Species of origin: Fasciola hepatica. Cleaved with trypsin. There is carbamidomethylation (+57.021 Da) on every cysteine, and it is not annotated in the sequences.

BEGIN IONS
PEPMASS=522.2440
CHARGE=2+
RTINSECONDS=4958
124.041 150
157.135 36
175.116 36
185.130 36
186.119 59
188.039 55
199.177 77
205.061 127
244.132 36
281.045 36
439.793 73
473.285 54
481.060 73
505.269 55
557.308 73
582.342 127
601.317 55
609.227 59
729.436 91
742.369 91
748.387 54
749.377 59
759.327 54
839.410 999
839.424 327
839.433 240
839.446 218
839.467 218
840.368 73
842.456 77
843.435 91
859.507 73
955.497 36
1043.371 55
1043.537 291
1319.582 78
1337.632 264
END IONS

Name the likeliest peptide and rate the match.
GM[Oxidation]PCFFLR
Assignment confidence: 99%

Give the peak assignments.
- 839.424: y6
- 205.061: b2
- 582.342: y4
- 742.369: y5
- 609.227: b5
- 175.116: y1